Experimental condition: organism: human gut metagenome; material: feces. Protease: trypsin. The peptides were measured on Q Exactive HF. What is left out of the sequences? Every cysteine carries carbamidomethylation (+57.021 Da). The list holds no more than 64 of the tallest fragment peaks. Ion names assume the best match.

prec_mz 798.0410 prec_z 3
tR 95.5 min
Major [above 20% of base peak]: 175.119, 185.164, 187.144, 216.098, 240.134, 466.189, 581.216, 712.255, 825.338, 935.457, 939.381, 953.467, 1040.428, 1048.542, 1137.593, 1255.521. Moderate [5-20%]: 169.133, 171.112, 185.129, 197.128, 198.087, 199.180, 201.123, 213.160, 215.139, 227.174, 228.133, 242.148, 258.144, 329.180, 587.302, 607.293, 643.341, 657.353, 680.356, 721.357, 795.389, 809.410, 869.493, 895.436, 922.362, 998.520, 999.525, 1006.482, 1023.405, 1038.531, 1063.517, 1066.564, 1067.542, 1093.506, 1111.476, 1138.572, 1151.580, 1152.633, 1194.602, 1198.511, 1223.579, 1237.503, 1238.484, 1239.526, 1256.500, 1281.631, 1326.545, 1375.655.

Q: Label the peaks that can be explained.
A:
m/z 712.255: y5
m/z 466.189: y3
m/z 581.216: y4
m/z 1040.428: y8
m/z 953.467: b10
m/z 939.381: y7
m/z 825.338: y6
m/z 175.119: y1
m/z 935.457: b10-18
m/z 1255.521: y11
m/z 216.098: internal TN
m/z 1048.542: b11-18
m/z 1137.593: b12
m/z 240.134: b3-18
m/z 187.144: internal TL-28
m/z 1111.476: y9
m/z 198.087: internal TN-18
m/z 215.139: internal TL
m/z 185.129: internal LA
m/z 1194.602: b13
m/z 201.123: internal SL
m/z 1023.405: y8-17
m/z 197.128: internal TL-18
m/z 1326.545: y12
m/z 922.362: y7-17
m/z 329.180: b4
m/z 1238.484: y11-17
m/z 242.148: internal IAG
m/z 258.144: b3
m/z 228.133: internal NL
m/z 1281.631: b14
m/z 795.389: b8
m/z 1237.503: y11-18

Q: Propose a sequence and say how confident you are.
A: GSLATLHDGTIAGSATNLMDCMR [99%]

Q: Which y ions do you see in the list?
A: y1, y3, y4, y5, y6, y7, y8, y9, y11 and y12.

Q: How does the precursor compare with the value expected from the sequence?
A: Referenced to the computed m/z of 798.0400, the error is +1.3 ppm.

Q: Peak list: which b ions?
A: b3, b4, b8, b10, b12, b13 and b14.

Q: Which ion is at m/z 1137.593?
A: Assignment for m/z 1137.593: b12, i.e. the first 12 residues (GSLATLHDGTIA), charge 1+.